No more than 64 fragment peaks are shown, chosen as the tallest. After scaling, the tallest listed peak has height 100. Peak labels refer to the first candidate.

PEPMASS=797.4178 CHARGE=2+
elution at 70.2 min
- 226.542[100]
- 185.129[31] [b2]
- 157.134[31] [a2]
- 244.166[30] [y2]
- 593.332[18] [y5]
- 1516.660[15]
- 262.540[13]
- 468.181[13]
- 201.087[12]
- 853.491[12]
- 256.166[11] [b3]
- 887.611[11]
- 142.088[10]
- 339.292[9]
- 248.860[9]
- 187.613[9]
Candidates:
1. ALAENNQFLTTFPK (0.90)
Mods: none | Theoretical neutral mass: 1592.8199 Da | Matched intensity: 36% | Bonds covered: 4 of 13 | Order taken from the database: A1-L2, E4-L9, T10-F12, P13-K14

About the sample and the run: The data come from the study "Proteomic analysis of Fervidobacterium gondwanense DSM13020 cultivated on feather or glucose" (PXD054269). The sample originates from Fervidobacterium gondwanense DSM 13020. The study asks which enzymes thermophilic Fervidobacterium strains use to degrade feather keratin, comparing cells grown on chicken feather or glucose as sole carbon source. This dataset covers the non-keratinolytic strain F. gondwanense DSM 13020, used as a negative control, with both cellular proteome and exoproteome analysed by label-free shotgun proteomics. Experimental condition: strain: DSM 13020; genome: CP126501. Protein digestion was performed with trypsin. Measured on Orbitrap Exploris 480.